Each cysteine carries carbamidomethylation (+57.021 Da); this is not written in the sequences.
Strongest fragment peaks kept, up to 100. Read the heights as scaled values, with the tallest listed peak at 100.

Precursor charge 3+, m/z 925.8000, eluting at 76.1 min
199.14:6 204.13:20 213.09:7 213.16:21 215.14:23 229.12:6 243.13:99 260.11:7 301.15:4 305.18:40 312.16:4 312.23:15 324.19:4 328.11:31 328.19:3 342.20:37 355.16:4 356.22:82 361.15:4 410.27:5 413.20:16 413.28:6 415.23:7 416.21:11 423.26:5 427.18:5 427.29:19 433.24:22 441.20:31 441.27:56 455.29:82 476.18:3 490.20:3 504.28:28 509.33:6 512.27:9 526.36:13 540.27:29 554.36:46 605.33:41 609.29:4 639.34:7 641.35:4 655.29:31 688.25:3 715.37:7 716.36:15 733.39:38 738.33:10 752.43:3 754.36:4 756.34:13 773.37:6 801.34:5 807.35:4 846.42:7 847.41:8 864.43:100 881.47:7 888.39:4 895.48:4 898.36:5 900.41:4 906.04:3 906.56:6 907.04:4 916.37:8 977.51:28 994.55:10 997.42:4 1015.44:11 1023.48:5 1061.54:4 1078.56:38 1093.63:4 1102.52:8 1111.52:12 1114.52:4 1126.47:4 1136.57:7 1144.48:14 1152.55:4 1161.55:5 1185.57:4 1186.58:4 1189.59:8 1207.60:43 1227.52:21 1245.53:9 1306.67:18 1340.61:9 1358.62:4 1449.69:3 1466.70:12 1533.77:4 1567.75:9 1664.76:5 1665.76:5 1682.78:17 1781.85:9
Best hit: IEIVVPDDIVDTCVETIMQTAQTGK
Reliability: 99%
Formula: C118H199N29O43S2
Explained intensity: 82%
Cleavages seen: 20 of 24
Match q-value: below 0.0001
Taxon: Photorhabdus laumondii
Observed mass: 2774.378 Da
Assignments: 204.13 y2+ | 305.18 y3+ | 433.24 y4+ | 504.28 y5+ | 605.33 y6+ | 733.39 y7+ | 864.43 y8+ | 977.51 y9+ | 1078.56 y10+ | 1207.60 y11+ | 1306.67 y12+ | 1466.70 y13+ | 1567.75 y14+ | 1682.78 y15+ | 1781.85 y16+ | 1111.52 y20++ | 243.13 b2+ | 356.22 b3+ | 455.29 b4+ | 554.36 b5+ | 881.47 b8+ | 994.55 b9+ | 415.23 y4-H2O+ | 416.21 y4-NH3+ | 715.37 y7-H2O+ | 716.36 y7-NH3+ | 846.42 y8-H2O+ | 847.41 y8-NH3+ | 1189.59 y11-H2O+ | 1664.76 y15-H2O+ | 1665.76 y15-NH3+ | 1102.52 y20-H2O++ | 1152.55 y21-NH3++ | 215.14 a2+ | 427.29 a4+ | 526.36 a5+ | 199.14 internal VV | 213.09 internal PD | 213.16 internal IV | 229.12 internal DI | 260.11 internal CV | 301.15 internal QTA | 312.16 internal VPD | 312.23 internal IVV | 324.19 internal EIV-H2O | 328.11 internal PDD | 328.19 internal DIV | 342.20 internal EIV | 361.15 internal TCV | 427.18 internal VPDD | 441.20 internal PDDI | 441.27 internal EIVV | 476.18 internal VDTC | 490.20 internal TCVE | 540.27 internal PDDIV | 655.29 internal PDDIVD

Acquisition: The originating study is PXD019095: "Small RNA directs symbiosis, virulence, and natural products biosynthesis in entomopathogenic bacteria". Taxon: Photorhabdus laumondii. The digesting enzyme was trypsin. The mass spectrometer used for acquisition was Q Exactive.